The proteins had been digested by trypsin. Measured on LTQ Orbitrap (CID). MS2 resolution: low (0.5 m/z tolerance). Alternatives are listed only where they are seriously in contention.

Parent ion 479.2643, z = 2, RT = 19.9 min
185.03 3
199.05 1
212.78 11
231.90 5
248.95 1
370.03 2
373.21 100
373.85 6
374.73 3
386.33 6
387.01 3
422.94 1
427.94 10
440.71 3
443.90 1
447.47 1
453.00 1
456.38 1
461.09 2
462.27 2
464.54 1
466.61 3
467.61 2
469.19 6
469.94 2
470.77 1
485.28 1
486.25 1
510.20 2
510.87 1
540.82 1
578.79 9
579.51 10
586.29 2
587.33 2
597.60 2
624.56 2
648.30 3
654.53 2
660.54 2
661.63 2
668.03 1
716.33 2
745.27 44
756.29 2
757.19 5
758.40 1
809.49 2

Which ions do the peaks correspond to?
y4 = 462.27, y4++ = 231.90, y6 = 648.30, y7 = 745.27, y7++ = 373.21, b2 = 212.78, a2 = 185.03

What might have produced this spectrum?
LVPADGMVR (prob. 85%); none of these (prob. 15%)

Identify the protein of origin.
Tetratricopeptide TPR_2 repeat protein (Amuc_0025, B2UL83), residues 648 to 656.

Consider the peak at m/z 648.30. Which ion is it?
The identity of the m/z 648.30 peak is y6: the last 6 residues (ADGMVR), charge 1+.